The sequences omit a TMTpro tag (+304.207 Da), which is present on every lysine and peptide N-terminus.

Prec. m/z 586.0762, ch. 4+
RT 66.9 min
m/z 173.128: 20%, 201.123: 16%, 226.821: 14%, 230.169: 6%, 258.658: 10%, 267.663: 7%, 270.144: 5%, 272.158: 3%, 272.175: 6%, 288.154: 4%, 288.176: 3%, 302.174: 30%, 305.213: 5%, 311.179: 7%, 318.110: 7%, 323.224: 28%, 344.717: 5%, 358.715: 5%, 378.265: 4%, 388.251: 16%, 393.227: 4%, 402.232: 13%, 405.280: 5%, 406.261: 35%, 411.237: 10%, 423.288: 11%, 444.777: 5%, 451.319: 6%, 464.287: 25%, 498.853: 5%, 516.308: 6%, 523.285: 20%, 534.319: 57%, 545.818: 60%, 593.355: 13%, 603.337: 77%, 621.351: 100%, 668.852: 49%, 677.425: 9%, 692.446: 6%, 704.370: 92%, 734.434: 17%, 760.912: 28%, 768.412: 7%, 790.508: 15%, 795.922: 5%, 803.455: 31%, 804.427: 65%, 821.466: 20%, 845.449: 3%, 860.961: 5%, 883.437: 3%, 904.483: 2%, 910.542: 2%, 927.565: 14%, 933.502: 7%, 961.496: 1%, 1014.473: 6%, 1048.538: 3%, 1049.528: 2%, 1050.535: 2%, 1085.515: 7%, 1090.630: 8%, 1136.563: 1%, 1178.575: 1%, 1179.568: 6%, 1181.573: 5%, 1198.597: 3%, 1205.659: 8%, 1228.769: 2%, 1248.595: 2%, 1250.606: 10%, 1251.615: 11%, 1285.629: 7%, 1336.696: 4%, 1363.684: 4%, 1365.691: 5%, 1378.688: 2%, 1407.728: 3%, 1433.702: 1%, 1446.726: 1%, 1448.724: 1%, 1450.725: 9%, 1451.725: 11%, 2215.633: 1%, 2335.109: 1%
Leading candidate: QGGITLMMDRLSN(+0.98)PAK
Confidence in the match: low
Precursor neutral mass: 2340.276 Da
Peak annotations: 272.16 internal GIT, 305.21 whole tag, 402.23 y5-H2O++, 405.28 a1, 411.24 y5++, 451.32 y1, 545.82 y7++, 603.34 y8++, 668.85 y9++, 704.37 b10++, 734.43 y4, 760.91 b11++, 795.92 b12-NH3++, 803.46 y5-H2O, 804.43 b12++, 821.47 y5, 1090.63 y7, 1205.66 y8, 1251.62 b9, 1336.70 y9, 1407.73 b10, 1450.73 y10-NH3, 1451.73 y10-NH3 isotope

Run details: Proteins were subjected to digestion with trypsin. Instrument: Orbitrap Fusion Lumos.